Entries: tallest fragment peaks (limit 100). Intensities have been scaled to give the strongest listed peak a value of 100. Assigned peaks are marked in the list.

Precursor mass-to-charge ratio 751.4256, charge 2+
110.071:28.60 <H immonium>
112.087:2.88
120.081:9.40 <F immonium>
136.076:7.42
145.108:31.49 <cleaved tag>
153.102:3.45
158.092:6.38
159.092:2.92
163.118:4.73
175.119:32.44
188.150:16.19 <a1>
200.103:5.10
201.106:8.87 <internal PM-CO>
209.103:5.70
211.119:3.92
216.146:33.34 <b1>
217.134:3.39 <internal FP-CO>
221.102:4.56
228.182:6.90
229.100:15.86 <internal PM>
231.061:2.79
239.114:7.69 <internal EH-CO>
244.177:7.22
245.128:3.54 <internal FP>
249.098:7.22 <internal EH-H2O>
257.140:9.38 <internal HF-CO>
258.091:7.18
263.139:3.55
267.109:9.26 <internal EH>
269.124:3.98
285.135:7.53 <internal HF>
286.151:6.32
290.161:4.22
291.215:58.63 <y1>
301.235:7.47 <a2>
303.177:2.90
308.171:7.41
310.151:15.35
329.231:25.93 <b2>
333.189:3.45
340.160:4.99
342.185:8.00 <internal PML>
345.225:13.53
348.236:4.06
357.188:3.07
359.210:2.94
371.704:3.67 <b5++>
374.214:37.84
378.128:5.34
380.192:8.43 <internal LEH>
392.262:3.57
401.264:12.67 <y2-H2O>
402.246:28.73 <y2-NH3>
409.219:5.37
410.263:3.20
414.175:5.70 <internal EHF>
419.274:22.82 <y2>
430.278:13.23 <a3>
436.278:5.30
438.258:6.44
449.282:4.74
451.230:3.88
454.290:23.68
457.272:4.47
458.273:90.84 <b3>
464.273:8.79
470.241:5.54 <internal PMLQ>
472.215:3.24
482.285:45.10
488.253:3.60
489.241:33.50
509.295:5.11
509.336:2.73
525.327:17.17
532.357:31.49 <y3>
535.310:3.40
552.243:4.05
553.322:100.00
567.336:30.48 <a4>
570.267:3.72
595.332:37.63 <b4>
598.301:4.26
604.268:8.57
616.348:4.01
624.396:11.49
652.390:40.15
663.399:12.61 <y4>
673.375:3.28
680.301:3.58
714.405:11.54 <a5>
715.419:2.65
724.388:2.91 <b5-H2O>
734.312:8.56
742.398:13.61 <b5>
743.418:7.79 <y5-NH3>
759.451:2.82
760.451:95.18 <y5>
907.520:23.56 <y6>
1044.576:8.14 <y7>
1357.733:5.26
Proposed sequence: (+144.10)-ALEHFPMLQK(+144.10), 99%
Mods: an iTRAQ 4-plex tag on the N-terminus and an iTRAQ 4-plex tag on K10
Theoretical neutral mass: 1500.8366 Da
Mass error: +0.0 ppm
Backbone bonds with an ion: 9 of 9
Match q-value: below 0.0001
Measured neutral mass: 1500.837 Da
Stretches of unproven order: none

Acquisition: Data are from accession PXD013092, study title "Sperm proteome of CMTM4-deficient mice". Sample species: Mus musculus. Enzyme used for proteolysis: trypsin. Instrument used: Q Exactive.